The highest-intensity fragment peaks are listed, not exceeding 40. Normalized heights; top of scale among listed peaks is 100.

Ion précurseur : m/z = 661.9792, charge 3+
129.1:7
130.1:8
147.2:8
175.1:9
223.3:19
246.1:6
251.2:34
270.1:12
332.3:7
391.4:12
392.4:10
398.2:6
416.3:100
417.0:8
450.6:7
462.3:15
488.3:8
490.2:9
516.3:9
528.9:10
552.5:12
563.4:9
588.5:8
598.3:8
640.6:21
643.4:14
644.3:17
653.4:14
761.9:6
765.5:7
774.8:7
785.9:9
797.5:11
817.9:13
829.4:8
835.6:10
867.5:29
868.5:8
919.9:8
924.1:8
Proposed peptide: HLVSN[Deamidated]NKDM[Oxidation]VHDDAPFK (moderate) or HLVSNN[Deamidated]KDM[Oxidation]VHDDAPFK (very weak)
Neutral mass: 1982.916 Da
Marked peaks (top candidate): y1-H2O = 129.1, y1-NH3 = 130.1, y1 = 147.2, a2 = 223.3, b2 = 251.2, b3-H2O = 332.3, y3 = 391.4, y4 = 462.3, b9++ = 528.9, b5 = 552.5, b13++ = 761.9, y13-H2O++ = 765.5, y13++ = 774.8, b14++ = 797.5, y14++ = 817.9, y7 = 829.4, y15++ = 867.5, b16++ = 919.9, y16++ = 924.1

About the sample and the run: Sample: Danio rerio. Recorded for this sample: material: extracellular vesicles. Peptides were generated by digestion with trypsin. The peptide ions were fragmented by HCD; the mass spectrometer was LTQ Orbitrap. Low-resolution MS/MS; allow 0.5 m/z on fragment masses.